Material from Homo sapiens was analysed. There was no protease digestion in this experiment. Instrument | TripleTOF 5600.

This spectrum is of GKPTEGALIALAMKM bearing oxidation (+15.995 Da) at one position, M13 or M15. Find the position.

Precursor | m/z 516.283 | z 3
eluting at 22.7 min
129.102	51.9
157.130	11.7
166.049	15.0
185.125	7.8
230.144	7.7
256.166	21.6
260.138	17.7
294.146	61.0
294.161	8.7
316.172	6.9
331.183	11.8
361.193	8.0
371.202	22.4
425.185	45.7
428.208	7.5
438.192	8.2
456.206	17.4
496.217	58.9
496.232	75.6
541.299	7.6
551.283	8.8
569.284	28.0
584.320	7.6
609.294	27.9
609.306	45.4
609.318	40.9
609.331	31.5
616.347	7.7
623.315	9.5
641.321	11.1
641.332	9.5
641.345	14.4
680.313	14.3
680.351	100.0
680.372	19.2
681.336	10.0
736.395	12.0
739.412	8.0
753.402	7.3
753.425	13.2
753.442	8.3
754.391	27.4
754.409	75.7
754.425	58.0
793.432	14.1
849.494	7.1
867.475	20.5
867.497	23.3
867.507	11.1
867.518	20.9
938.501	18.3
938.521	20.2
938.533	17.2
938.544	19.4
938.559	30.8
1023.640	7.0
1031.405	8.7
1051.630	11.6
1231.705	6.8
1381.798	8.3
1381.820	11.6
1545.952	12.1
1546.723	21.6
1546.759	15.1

Modification site M15, peptide GKPTEGALIALAMKM(ox). The ion evidence from y1 at 166.049, y2 at 294.146 and b14 at 1381.798 matches a modified M15 and not a modification on M13.

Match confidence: firm, 98%
Fragment ions:
m/z 166.049: y1
m/z 256.166: int. ALA
m/z 294.146: y2
m/z 316.172: int. LAM
m/z 331.183: int. AMK
m/z 361.193: y3-CH4SO
m/z 425.185: y3
m/z 456.206: int. PTEGA
m/z 496.232: y4
m/z 609.306: y5
m/z 616.347: y6-CH4SO
m/z 623.315: b7-H2O
m/z 641.321: b7
m/z 680.351: y6
m/z 681.336: y13^2
m/z 736.395: b8-H2O
m/z 754.409: b8
m/z 793.432: y7
m/z 849.494: b9-H2O
m/z 867.497: b9
m/z 938.533: b10
m/z 1051.630: b11
m/z 1381.798: b14